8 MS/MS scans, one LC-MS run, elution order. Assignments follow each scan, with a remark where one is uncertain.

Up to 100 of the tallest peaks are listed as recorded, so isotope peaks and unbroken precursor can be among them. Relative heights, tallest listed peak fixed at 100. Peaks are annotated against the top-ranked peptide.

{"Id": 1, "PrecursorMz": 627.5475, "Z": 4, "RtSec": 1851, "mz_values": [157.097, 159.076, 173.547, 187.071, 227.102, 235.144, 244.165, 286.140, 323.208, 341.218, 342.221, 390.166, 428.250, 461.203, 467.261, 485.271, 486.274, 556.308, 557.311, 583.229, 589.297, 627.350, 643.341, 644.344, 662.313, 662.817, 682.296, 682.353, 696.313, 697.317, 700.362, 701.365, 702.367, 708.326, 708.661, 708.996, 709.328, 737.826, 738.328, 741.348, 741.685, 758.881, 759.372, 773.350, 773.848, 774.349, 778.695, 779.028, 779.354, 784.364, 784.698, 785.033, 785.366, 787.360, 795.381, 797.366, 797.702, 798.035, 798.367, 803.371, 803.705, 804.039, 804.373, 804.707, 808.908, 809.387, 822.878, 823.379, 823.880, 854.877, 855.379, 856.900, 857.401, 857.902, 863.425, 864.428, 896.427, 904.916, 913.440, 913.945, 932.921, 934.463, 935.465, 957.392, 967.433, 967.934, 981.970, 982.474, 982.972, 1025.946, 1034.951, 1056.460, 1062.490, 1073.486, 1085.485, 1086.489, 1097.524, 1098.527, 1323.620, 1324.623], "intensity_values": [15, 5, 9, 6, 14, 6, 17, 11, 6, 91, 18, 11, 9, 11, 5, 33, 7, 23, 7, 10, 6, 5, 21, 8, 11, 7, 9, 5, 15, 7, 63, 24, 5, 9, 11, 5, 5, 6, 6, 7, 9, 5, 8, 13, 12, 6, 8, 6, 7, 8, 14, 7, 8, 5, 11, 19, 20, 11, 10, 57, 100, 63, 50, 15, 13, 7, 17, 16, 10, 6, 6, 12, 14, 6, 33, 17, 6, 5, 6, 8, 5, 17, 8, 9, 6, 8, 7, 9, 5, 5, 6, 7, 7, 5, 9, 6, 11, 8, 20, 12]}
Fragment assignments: none made
Best match: unassigned

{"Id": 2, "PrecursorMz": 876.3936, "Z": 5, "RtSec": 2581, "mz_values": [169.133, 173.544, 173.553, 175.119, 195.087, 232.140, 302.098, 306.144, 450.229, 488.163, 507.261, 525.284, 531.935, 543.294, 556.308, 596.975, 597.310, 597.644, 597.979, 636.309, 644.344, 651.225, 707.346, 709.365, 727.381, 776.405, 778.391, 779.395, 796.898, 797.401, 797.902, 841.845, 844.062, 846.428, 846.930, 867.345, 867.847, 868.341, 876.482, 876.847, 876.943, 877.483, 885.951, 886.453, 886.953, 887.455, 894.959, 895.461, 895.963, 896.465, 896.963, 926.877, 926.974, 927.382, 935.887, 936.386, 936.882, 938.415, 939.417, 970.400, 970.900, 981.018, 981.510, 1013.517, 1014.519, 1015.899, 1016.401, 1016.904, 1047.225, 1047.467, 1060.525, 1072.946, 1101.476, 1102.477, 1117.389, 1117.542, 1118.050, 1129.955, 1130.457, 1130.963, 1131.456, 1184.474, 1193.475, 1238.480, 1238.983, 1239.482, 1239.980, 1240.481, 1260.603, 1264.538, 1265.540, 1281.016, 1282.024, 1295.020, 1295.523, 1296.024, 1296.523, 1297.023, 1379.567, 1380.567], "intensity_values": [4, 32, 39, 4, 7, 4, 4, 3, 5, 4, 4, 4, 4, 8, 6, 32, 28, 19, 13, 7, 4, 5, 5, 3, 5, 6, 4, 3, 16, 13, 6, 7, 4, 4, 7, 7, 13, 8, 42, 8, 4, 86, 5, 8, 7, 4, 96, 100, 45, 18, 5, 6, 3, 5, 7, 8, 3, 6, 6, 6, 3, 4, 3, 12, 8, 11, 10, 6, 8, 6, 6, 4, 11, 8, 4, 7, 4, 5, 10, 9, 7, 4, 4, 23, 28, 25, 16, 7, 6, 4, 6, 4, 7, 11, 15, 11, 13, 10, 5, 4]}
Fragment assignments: 175.119 (y(1)) | 1013.517 (y(9)) | 507.261 (y(9)²⁺) | 796.898 (y(15)²⁺) | 846.428 (y(16)²⁺) | 894.959 (y(17)²⁺) | 596.975 (y(17)³⁺) | 1117.542 (y(21)²⁺) | 195.087 (b(2)) | 841.845 (b(15)²⁺) | 935.887 (b(17)²⁺) | 1015.899 (b(18)²⁺) | 1129.955 (b(20)²⁺) | 1238.480 (b(22)²⁺) | 1295.020 (b(23)²⁺) | 885.951 (y(17)-H2O²⁺) | 886.453 (y(17)-NH3²⁺) | 926.877 (b(17)-H2O²⁺) | 306.144 (internal-FSA) | 597.310 (y(17)³⁺+i) | 597.644 (y(17)³⁺+2i) | 597.979 (y(17)³⁺+3i) | 797.401 (y(15)²⁺+i) | 797.902 (y(15)²⁺+2i) | 846.930 (y(16)²⁺+i) | 886.953 (y(17)-NH3²⁺+i) | 887.455 (y(17)-NH3²⁺+2i) | 895.461 (y(17)²⁺+i) | 895.963 (y(17)²⁺+2i) | 896.465 (y(17)²⁺+3i) | 927.382 (b(17)-H2O²⁺+i) | 936.386 (b(17)²⁺+i) | 936.882 (b(17)²⁺+2i) | 1014.519 (y(9)+i) | 1016.401 (b(18)²⁺+i) | 1016.904 (b(18)²⁺+2i) | 1118.050 (y(21)²⁺+i) | 1130.457 (b(20)²⁺+i) | 1130.963 (b(20)²⁺+2i) | 1131.456 (b(20)²⁺+3i) | 1238.983 (b(22)²⁺+i) | 1239.482 (b(22)²⁺+2i) | 1239.980 (b(22)²⁺+3i) | 1295.523 (b(23)²⁺+i) | 1296.024 (b(23)²⁺+2i) | 1296.523 (b(23)²⁺+3i)
Best match: GHPC[+57.0215]SVGEC[+57.0215]GRPMQESTC[+57.0215]LDC[+57.0215]GLPVGGLNHTPHEGFSAIR with an M+1 precursor
Match confidence: fairly high
Bonds covered: 12 of 39

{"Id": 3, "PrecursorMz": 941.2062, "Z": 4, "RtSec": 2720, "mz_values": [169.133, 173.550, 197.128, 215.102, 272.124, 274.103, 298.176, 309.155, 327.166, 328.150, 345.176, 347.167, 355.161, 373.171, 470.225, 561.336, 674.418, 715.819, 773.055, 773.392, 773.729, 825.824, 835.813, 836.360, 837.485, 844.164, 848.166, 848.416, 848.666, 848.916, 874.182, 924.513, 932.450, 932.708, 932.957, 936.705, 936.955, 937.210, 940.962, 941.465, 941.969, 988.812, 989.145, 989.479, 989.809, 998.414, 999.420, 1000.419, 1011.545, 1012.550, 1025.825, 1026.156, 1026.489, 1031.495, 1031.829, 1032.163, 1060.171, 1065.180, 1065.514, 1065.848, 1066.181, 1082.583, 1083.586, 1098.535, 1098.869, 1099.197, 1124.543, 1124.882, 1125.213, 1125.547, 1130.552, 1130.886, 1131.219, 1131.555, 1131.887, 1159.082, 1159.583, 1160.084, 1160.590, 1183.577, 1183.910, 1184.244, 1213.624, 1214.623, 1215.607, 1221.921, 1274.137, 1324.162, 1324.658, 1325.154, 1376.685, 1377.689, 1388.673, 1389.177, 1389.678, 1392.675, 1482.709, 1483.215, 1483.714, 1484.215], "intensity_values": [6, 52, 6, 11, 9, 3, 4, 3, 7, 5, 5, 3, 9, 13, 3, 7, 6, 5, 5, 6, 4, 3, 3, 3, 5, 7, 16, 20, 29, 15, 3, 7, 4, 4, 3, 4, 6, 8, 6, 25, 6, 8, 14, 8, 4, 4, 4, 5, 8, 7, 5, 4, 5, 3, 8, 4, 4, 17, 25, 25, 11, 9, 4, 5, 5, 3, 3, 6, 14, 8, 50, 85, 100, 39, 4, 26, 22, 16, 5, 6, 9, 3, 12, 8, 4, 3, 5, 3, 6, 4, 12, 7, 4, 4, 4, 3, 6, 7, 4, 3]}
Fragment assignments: 561.336 (y(5)) | 674.418 (y(6)) | 837.485 (y(7)) | 924.513 (y(8)) | 1011.545 (y(9)) | 1082.583 (y(10)) | 1213.624 (y(11)) | 1376.685 (y(12)) | 1159.082 (y(20)²⁺) | 773.055 (y(20)³⁺) | 1324.162 (y(23)²⁺) | 1388.673 (y(24)²⁺) | 1482.709 (y(26)²⁺) | 988.812 (y(26)³⁺) | 1031.495 (y(27)³⁺) | 1065.180 (y(28)³⁺) | 1130.552 (y(30)³⁺) | 215.102 (b(2)) | 272.124 (b(3)) | 373.171 (b(4)) | 470.225 (b(5)) | 355.161 (b(4)-H2O) | 345.176 (a(4)) | 936.705 (precursor-H2O⁴⁺) | 936.955 (precursor-NH3⁴⁺) | 169.133 (internal-PV-CO) | 197.128 (internal-PV) | 274.103 (internal-DGT) | 298.176 (internal-TPV) | 309.155 (internal-TQP-H2O) | 327.166 (internal-TQP) | 773.392 (y(20)³⁺+i) | 773.729 (y(20)³⁺+2i) | 937.210 (precursor-NH3⁴⁺+i) | 989.145 (y(26)³⁺+i) | 989.479 (y(26)³⁺+2i) | 989.809 (y(26)³⁺+3i) | 1012.550 (y(9)+i) | 1031.829 (y(27)³⁺+i) | 1032.163 (y(27)³⁺+2i) | 1065.514 (y(28)³⁺+i) | 1065.848 (y(28)³⁺+2i) | 1066.181 (y(28)³⁺+3i) | 1083.586 (y(10)+i) | 1130.886 (y(30)³⁺+i) | 1131.219 (y(30)³⁺+2i) | 1131.555 (y(30)³⁺+3i) | 1159.583 (y(20)²⁺+i) | 1160.084 (y(20)²⁺+2i) | 1160.590 (y(20)²⁺+3i) | 1214.623 (y(11)+i) | 1324.658 (y(23)²⁺+i) | 1325.154 (y(23)²⁺+2i) | 1377.689 (y(12)+i) | 1389.177 (y(24)²⁺+i) | 1389.678 (y(24)²⁺+2i) | 1483.215 (y(26)²⁺+i) | 1483.714 (y(26)²⁺+2i) | 1484.215 (y(26)²⁺+3i)
Best match: VDGTPVTQGMETTQPSK[+57.0215]QSNNKYMASSYLTLTAR
Match confidence: medium
Other contenders: VDGTPVTQGMETTQPSKQSNNK[+57.0215]YMASSYLTLTAR (very low)
Too few site-determining ions to place the modification firmly.

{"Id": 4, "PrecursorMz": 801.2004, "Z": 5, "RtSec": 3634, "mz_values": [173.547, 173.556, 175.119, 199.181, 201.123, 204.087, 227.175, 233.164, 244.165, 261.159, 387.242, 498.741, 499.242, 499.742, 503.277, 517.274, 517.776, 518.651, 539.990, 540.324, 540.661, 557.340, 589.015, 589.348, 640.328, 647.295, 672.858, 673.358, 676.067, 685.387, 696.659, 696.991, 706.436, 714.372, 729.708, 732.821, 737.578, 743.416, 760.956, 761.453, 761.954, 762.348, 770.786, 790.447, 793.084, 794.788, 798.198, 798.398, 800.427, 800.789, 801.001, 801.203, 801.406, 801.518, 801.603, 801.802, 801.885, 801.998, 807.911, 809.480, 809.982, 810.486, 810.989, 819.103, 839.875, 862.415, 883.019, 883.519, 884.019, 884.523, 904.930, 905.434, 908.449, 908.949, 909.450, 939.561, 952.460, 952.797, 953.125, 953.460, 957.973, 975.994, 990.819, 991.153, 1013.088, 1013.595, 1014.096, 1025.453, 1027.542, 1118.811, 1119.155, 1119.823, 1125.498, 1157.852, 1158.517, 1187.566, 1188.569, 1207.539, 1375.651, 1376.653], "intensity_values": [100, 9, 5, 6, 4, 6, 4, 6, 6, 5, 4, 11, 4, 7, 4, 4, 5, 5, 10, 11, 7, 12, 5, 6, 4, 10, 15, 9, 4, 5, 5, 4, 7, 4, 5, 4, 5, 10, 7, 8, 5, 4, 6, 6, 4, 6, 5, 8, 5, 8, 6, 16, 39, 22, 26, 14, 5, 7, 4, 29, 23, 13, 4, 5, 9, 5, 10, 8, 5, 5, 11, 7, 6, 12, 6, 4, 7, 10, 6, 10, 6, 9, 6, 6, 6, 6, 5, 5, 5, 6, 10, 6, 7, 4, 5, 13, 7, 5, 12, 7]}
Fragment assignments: 175.119 (y(1)) | 557.340 (y(5)) | 743.416 (y(6)) | 714.372 (y(12)²⁺) | 908.449 (y(15)²⁺) | 957.973 (y(16)²⁺) | 952.460 (y(23)³⁺) | 685.387 (b(7)) | 517.274 (b(10)²⁺) | 798.398 (y(13)-H2O²⁺) | 1375.651 (y(22)-H2O²⁺) | 801.001 (precursor⁵⁺) | 517.776 (b(10)²⁺+i) | 801.203 (precursor⁵⁺+i) | 801.406 (precursor⁵⁺+2i) | 801.603 (precursor⁵⁺+3i) | 908.949 (y(15)²⁺+i) | 909.450 (y(15)²⁺+2i) | 952.797 (y(23)³⁺+i) | 953.125 (y(23)³⁺+2i) | 953.460 (y(23)³⁺+3i)
Best match: ASGKDLIPNHLSYYIYNHVAMWPEQSDKWPVSVR with an M+1 precursor
Match confidence: medium
Other contenders: ASGKDLIPNHLSYYIYN[+0.9840]HVAMWPEQSDKWPVSVR (very low)
Deamidation and a 13C precursor both add about 1 Da.

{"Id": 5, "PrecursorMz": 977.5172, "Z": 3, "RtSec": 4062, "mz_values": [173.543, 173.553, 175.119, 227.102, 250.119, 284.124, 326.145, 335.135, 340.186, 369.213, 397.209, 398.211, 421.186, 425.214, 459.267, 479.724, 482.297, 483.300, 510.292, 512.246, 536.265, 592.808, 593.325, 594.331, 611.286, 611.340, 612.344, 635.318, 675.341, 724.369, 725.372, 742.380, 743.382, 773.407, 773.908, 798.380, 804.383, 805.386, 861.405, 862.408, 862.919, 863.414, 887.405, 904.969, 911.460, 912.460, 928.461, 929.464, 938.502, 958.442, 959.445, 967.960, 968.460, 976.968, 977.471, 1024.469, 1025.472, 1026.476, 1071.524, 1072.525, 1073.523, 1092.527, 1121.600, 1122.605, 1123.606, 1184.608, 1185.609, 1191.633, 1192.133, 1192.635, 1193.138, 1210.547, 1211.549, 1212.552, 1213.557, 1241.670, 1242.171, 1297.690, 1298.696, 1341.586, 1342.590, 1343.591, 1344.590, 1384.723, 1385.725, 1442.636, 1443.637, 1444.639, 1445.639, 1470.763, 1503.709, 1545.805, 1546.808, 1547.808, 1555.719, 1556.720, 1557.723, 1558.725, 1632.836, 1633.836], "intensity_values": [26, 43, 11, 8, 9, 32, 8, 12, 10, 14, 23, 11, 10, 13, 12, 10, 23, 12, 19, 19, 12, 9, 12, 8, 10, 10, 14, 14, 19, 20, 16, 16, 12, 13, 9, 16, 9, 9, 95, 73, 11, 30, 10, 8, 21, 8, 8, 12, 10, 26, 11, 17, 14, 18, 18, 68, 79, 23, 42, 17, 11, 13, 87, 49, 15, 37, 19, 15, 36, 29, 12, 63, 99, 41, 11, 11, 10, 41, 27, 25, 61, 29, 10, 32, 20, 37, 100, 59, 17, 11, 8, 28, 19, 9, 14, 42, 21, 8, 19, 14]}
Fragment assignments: 421.186 (y(3)) | 635.318 (y(5)) | 798.380 (y(6)) | 911.460 (y(7)) | 1121.600 (y(9)) | 1545.805 (y(13)) | 773.407 (y(13)²⁺) | 1632.836 (y(14)) | 612.344 (b(5)) | 887.405 (b(7)) | 958.442 (b(8)) | 479.724 (b(8)²⁺) | 1071.524 (b(9)) | 536.265 (b(9)²⁺) | 1184.608 (b(10)) | 592.808 (b(10)²⁺) | 1297.690 (b(11)) | 1384.723 (b(12)) | 904.969 (b(16)²⁺) | 326.145 (internal-PNN) | 425.214 (internal-PNNV) | 773.908 (y(13)²⁺+i) | 912.460 (y(7)+i) | 959.445 (b(8)+i) | 1072.525 (b(9)+i) | 1073.523 (b(9)+2i) | 1122.605 (y(9)+i) | 1123.606 (y(9)+2i) | 1185.609 (b(10)+i) | 1298.696 (b(11)+i) | 1385.725 (b(12)+i) | 1546.808 (y(13)+i) | 1547.808 (y(13)+2i) | 1633.836 (y(14)+i)
Best match: RQDVIC[+57.0215]DALLISPNNVPILYTIC[+57.0215]NK with an M+1 precursor
Match confidence: high
Bonds covered: 12 of 24

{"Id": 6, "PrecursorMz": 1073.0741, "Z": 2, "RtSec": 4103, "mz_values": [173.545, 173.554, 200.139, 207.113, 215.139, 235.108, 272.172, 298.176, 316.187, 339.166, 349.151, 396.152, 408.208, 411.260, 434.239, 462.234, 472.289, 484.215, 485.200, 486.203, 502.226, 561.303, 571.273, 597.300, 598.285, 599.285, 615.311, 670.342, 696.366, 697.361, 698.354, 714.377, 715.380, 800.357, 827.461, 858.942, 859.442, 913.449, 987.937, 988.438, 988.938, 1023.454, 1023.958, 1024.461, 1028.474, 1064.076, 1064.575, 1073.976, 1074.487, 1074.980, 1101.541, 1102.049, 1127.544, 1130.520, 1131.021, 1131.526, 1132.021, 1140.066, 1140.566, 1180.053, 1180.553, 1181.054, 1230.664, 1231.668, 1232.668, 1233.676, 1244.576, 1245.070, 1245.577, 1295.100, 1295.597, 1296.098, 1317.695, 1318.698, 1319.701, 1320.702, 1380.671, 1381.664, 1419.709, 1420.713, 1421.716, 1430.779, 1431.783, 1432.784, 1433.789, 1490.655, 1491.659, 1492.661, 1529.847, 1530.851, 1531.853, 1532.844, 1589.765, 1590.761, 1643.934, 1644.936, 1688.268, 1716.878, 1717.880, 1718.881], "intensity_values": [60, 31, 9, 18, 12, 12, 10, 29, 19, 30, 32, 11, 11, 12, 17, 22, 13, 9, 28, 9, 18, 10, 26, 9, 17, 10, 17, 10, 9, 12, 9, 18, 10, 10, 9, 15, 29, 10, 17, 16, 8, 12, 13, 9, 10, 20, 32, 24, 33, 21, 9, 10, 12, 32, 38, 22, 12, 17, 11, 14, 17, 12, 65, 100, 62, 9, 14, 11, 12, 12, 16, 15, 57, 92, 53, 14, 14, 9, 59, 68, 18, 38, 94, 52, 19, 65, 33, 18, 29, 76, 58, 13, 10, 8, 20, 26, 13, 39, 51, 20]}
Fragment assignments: 272.172 (y(2)) | 472.289 (y(4)) | 1231.668 (y(11)) | 1318.698 (y(12)) | 1431.783 (y(13)) | 1530.851 (y(14)) | 1643.934 (y(15)) | 502.226 (b(6)) | 615.311 (b(7)) | 714.377 (b(8)) | 827.461 (b(9)) | 484.215 (b(6)-H2O) | 485.200 (b(6)-NH3) | 597.300 (b(7)-H2O) | 598.285 (b(7)-NH3) | 696.366 (b(8)-H2O) | 697.361 (b(8)-NH3) | 1064.076 (precursor-H2O²⁺) | 1064.575 (precursor-NH3²⁺) | 298.176 (internal-LSP) | 411.260 (internal-ISLP) | 486.203 (b(6)-NH3+i) | 599.285 (b(7)-NH3+i) | 715.380 (b(8)+i) | 1232.668 (y(11)+i) | 1233.676 (y(11)+2i) | 1319.701 (y(12)+i) | 1320.702 (y(12)+2i) | 1432.784 (y(13)+i) | 1433.789 (y(13)+2i) | 1531.853 (y(14)+i) | 1532.844 (y(14)+2i) | 1644.936 (y(15)+i)
Best match: QASSGAIVLSPAMQ[+0.9840]AFISLPR
Match confidence: medium
Other contenders: QASSGAIVLSPAMQAFISLPR with an M+1 precursor (very low)
Deamidation and a 13C precursor both add about 1 Da.

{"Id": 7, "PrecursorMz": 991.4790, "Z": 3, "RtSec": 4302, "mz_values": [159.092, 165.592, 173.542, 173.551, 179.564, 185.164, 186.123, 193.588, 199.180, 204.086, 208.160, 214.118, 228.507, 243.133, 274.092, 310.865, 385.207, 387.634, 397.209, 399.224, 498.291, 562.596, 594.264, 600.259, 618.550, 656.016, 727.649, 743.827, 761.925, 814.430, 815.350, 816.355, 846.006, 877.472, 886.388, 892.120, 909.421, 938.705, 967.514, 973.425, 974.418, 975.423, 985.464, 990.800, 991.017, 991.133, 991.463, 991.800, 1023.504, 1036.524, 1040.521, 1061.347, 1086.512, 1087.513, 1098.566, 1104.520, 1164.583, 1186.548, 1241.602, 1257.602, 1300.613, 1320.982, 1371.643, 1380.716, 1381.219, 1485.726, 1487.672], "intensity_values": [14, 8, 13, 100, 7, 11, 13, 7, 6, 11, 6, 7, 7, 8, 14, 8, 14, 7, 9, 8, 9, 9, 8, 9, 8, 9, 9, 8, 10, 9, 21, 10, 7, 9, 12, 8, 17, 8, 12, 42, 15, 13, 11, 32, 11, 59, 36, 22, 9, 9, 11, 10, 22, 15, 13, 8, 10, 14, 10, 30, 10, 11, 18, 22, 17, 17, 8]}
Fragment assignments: 600.259 (y(4)) | 815.350 (y(6)) | 886.388 (y(7)) | 973.425 (y(8)) | 1086.512 (y(9)) | 1300.613 (y(11)) | 1371.643 (y(12)) | 814.430 (b(8)) | 909.421 (y(8)-CH4SO) | 397.209 (b(4)-H2O) | 185.164 (a(2)) | 985.464 (precursor-NH3³⁺) | 399.224 (internal-VIAD) | 816.355 (y(6)+i) | 1087.513 (y(9)+i)
Best match: LVDSVSVNPSETC[+57.0215]VIADVLSASQM[+15.9949]FMR with an M+1 precursor
Match confidence: low
Other contenders: LVDSVSVNPSETC[+57.0215]VIADVLSASQMFM[+15.9949]R with an M+1 precursor (low)
Too few site-determining ions to place the modification firmly.

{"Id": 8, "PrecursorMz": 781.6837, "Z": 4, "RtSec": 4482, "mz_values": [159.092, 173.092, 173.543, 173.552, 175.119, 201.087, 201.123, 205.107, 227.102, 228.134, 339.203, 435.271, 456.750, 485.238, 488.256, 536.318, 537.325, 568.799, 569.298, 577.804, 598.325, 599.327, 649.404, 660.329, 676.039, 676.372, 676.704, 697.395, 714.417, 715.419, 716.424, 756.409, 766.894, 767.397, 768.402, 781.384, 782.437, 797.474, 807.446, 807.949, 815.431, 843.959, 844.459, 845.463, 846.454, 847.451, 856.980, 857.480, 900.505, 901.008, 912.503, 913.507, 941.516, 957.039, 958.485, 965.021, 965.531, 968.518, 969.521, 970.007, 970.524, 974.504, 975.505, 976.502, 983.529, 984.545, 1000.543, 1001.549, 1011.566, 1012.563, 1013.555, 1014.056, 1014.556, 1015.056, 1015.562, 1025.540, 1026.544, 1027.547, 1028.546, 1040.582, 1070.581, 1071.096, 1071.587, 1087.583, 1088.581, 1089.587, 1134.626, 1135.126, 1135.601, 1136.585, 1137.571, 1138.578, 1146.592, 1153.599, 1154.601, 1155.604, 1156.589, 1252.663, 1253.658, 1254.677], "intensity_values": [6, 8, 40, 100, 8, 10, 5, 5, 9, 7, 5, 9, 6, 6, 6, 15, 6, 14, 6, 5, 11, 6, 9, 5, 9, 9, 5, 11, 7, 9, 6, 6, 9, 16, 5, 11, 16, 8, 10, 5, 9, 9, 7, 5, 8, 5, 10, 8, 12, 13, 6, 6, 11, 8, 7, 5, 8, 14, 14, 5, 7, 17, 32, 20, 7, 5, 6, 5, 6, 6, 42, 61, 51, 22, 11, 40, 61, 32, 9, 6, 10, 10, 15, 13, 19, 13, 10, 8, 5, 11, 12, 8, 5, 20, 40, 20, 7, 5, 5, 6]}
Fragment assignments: 175.119 (y(1)) | 536.318 (y(9)²⁺) | 1254.677 (y(22)²⁺) | 339.203 (b(3)) | 714.417 (b(6)) | 974.504 (b(8)) | 1087.583 (b(9)) | 983.529 (b(26)³⁺) | 941.516 (y(8)-NH3) | 485.238 (b(4)-NH3) | 598.325 (b(5)-NH3) | 697.395 (b(6)-NH3) | 599.327 (b(5)-NH3+i) | 715.419 (b(6)+i) | 716.424 (b(6)+2i) | 975.505 (b(8)+i) | 976.502 (b(8)+2i) | 1088.581 (b(9)+i) | 1089.587 (b(9)+2i)
Best match: QPIYIVMELVQGGDFLTFLRTEGARLR with an M+1 precursor
Match confidence: low

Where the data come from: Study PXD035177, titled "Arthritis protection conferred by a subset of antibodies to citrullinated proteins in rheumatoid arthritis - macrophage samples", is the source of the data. This one is from Mus musculus. The peptides come from proteins digested with trypsin. Instrument and fragmentation method: Orbitrap Fusion Lumos, HCD.